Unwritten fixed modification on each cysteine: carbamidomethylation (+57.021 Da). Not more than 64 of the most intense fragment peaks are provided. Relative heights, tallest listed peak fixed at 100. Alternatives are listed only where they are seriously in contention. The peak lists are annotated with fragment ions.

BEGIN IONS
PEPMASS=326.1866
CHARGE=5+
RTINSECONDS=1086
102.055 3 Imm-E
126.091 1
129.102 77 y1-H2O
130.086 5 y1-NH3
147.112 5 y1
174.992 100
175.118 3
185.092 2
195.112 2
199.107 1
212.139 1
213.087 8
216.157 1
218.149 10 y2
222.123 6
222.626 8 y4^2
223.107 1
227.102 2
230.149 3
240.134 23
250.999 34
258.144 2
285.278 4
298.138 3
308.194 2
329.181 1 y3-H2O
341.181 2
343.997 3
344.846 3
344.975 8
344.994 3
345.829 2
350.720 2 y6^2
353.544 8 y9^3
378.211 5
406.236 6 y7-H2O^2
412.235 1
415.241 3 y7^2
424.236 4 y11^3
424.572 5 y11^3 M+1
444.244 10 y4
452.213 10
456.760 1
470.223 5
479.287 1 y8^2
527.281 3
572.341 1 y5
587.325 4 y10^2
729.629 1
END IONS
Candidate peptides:
* VEKPDTKEKKPEAK (0.99)
Theoretical neutral mass: 1625.8988 Da; Mass error: -1.4 ppm; Bond coverage: 10 of 13; Protein: Large ribosomal subunit protein eL6 (RPL6, Q02878); Protein positions: 6-19; Protein's organism: Homo sapiens; Measured neutral mass: 1625.897 Da

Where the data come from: Taxonomy: Homo sapiens. The sample: method: strong cation exchange fractionation; extract: strong cation exchange peptide fraction; fraction: SCX fraction 5. Digestion was done with trypsin. MS2 fragmentation method: HCD.